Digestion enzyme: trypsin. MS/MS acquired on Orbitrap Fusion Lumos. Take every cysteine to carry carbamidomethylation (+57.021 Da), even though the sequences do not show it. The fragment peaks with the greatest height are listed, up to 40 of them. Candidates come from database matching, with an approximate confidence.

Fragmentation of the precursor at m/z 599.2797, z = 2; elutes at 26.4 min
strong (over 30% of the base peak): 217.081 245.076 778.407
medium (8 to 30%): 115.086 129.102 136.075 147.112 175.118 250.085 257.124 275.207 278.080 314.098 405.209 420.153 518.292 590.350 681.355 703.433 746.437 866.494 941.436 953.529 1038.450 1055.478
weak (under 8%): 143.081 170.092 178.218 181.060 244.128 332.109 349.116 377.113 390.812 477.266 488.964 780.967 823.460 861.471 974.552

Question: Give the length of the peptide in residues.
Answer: Residues: 10.

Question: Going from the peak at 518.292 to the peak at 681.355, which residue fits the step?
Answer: Spacing 163.063 -> tyrosine (Y), residue mass 163.063.

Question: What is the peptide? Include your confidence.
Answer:
1) AANM[Dioxidation]PYITER, probability 90%

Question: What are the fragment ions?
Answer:
* 115.086 = a2
* 136.075 = immonium Y
* 143.081 = b2
* 175.118 = y1
* 250.085 = NM[Dioxidation]-28 internal
* 257.124 = b3
* 278.080 = NM[Dioxidation] internal
* 349.116 = ANM[Dioxidation] internal
* 405.209 = y3
* 420.153 = b4
* 518.292 = y4
* 681.355 = y5
* 778.407 = y6
* 941.436 = y7
* 1038.450 = y8-17
* 1055.478 = y8

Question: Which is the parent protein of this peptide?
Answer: Small ribosomal subunit protein uS2 (rpsB, A5FJG9), residues 87 to 96.

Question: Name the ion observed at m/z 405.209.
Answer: The signal at m/z 405.209 is annotated y3: the last 3 residues (TER), charge 1+.